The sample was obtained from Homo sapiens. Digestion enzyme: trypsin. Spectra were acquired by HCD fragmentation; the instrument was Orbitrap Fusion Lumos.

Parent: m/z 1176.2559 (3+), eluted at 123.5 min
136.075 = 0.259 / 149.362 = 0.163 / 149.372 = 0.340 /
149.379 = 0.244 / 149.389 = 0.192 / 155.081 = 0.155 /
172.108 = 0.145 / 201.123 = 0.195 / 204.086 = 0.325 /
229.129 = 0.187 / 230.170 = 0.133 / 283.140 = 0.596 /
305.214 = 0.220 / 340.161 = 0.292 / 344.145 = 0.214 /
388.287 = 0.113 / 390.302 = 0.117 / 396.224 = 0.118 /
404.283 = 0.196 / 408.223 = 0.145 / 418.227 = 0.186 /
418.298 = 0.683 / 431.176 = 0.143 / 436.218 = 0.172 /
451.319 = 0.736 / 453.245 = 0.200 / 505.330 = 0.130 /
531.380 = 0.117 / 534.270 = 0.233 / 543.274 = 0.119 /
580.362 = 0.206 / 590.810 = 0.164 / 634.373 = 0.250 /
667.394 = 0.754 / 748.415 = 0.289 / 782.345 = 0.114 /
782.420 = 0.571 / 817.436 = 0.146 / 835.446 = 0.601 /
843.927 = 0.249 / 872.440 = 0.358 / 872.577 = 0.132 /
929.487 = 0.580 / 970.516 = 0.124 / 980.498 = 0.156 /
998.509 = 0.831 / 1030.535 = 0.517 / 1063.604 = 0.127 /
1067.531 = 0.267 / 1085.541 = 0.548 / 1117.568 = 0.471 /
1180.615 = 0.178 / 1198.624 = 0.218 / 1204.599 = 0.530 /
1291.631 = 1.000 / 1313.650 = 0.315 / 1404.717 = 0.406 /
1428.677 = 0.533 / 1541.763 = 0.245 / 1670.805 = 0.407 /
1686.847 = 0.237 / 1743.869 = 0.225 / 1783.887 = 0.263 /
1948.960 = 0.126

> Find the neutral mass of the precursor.
A neutral mass of 3525.746 Da follows from (m/z − 1.00728) × 3.

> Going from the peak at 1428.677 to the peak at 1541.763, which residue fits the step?
A residue mass of 113.084, that of leucine or isoleucine (L/I), matches the observed gap of 113.086.

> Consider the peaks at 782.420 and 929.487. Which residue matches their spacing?
Difference 147.067, in line with phenylalanine (F) (residue mass 147.068).

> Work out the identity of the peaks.
451.319 y1 +K[TMTpro] | 580.362 y2 +E | 667.394 y3 +S | 782.420 y4 +D | 929.487 y5 +F | 1030.535 y6 +T | 1117.568 y7 +S | 1204.599 y8 +S | 1291.631 y9 +S | 1404.717 y10 +L | 1686.847 y13 +PGQ | 843.927 y13(2+) | 1743.869 y14 +G | 872.440 y14(2+) | 418.298 b1 +[TMTpro]-I | 505.330 b2 +S | 634.373 b3 +E | 748.415 b4 +N | 835.446 b5 +S | 998.509 b6 +Y | 1085.541 b7 +S | 1198.624 b8 +L | 1313.650 b9 +D | 1428.677 b10 +D | 1541.763 b11 +L | 1670.805 b12 +E | 1783.887 b13 +I | 817.436 b5-18 | 980.498 b6-18 | 1067.531 b7-18 | 1180.615 b8-18 | 390.302 a1 | 970.516 a6 | 155.081 int(GP) | 201.123 int(SL) | 283.140 int(PGQ) | 340.161 int(GPGQ) | 344.145 int(LDD) | 396.224 int(PGQL) | 431.176 int(SLDD) | 136.075 imm. Y | 305.214 cleaved tag

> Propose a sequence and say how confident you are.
{"[TMTpro]-ISENSYSLDDLEIGPGQLSSSTFDSEK[TMTpro]": "near certain"}